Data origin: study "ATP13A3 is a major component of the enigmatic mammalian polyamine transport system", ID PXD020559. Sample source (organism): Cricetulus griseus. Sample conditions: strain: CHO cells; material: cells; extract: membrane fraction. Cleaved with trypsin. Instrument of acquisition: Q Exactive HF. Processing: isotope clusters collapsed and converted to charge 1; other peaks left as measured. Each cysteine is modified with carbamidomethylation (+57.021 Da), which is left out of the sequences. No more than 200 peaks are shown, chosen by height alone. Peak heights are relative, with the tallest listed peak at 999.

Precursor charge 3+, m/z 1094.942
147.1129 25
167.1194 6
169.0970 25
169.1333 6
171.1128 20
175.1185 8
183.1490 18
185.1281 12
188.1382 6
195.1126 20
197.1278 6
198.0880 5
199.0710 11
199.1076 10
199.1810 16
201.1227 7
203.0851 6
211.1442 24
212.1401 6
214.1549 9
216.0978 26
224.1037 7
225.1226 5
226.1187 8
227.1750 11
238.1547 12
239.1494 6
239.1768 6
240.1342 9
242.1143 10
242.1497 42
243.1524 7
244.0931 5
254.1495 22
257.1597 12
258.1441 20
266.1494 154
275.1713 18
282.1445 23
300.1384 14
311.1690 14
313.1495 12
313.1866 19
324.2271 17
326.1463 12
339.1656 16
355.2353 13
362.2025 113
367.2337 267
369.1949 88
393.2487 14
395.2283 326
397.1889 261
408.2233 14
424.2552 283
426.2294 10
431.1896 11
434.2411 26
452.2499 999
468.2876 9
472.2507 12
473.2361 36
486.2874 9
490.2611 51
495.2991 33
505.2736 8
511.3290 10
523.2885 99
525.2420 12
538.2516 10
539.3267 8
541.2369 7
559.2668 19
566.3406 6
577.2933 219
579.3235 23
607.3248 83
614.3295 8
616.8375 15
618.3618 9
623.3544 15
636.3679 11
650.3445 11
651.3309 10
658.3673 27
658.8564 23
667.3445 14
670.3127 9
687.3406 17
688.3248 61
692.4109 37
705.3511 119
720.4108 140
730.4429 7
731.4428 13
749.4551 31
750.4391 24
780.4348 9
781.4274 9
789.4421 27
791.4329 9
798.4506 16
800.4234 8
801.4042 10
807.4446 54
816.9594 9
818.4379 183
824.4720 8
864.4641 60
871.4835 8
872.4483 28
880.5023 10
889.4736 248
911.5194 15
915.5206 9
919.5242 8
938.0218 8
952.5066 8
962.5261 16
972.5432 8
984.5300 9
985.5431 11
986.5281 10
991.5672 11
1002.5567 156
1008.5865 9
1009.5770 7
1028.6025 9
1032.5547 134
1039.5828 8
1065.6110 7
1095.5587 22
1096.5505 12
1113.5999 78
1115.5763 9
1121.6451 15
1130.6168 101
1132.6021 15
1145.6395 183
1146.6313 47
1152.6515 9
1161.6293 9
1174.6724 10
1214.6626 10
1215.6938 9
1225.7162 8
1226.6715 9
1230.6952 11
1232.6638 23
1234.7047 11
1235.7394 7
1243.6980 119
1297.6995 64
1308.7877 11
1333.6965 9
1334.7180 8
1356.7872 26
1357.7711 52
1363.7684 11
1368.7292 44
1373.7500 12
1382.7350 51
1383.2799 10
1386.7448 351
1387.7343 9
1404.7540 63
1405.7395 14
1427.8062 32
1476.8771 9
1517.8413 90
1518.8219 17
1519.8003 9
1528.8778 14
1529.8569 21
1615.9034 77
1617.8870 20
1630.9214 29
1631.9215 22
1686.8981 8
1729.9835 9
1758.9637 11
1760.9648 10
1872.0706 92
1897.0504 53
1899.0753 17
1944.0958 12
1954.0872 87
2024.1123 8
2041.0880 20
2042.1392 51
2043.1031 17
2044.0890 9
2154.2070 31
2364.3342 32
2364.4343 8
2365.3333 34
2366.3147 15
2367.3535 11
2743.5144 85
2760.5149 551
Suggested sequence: (pyro)-QGLLGAPPAMPLLSGPALSTALLQLALQSQSQK
How sure: very strong
Formula: C147H248N38O44S
Calculated mass: 3281.8057 Da
Share of listed intensity explained: 70%
Cleavages seen: 23 of 32
Precursor neutral mass: 3281.804 Da
Order taken from the database: Q1-L3, P7-M10, P11-L12, L13-S14, P16-L18
Identified fragments:
| m/z | ion |
|---|---|
| 147.1129 | y1 |
| 167.1194 | int. PP-CO |
| 169.0970 | int. AP |
| 171.1128 | int. GL |
| 183.1490 | int. PL-CO |
| 185.1281 | int. AL |
| 195.1126 | int. PP |
| 198.0880 | int. QS-H2O |
| 199.1810 | int. LL-CO |
| 201.1227 | int. LS |
| 203.0851 | int. AM |
| 211.1442 | int. PL |
| 214.1549 | int. LQ-CO |
| 216.0978 | int. QS |
| 224.1037 | int. SGP-H2O |
| 226.1187 | int. GAP |
| 227.1750 | int. LL |
| 242.1143 | int. SGP |
| 242.1497 | int. LQ |
| 243.1524 | int. LQ isotope |
| 254.1495 | a3 |
| 257.1597 | y2-H2O |
| 258.1441 | y2-NH3 |
| 266.1494 | int. APP |
| 275.1713 | y2 |
| 282.1445 | b3 |
| 300.1384 | int. PAM |
| 313.1495 | int. SGPA |
| 313.1866 | int. QLA |
| 324.2271 | int. PLL |
| 355.2353 | int. LLQ |
| 362.2025 | y3 |
| 367.2337 | a4 |
| 395.2283 | b4 |
| 397.1889 | int. PPAM |
| 424.2552 | a5 |
| 431.1896 | int. QSQS |
| 434.2411 | b5-H2O |
| 452.2499 | b5 |
| 472.2507 | y4-H2O |
| 473.2361 | y4-NH3 |
| 490.2611 | y4 |
| 505.2736 | b6-H2O |
| 523.2885 | b6 |
| 577.2933 | y5 |
| 607.3248 | int. PPAMPL |
| 623.3544 | int. PAMPLL |
| 687.3406 | y6-H2O |
| 688.3248 | y6-NH3 |
| 705.3511 | y6 |
| 800.4234 | y7-H2O |
| 801.4042 | y7-NH3 |
| 818.4379 | y7 |
| 872.4483 | y8-NH3 |
| 889.4736 | y8 |
| 1002.5567 | y9 |
| 1113.5999 | y10-NH3 |
| 1130.6168 | y10 |
| 1226.6715 | y11-NH3 |
| 1243.6980 | y11 |
| 1356.7872 | y12 |
| 1368.7292 | b15-H2O |
| 1386.7448 | b15 |
| 1427.8062 | y13 |
| 1528.8778 | y14 |
| 1615.9034 | y15 |
| 1954.0872 | y19 |
| 2024.1123 | y20-NH3 |
| 2154.2070 | y21 |
| 2364.3342 | y23 |
| 2365.3333 | y23 isotope |
| 2743.5144 | y27-NH3 |
| 2760.5149 | y27 |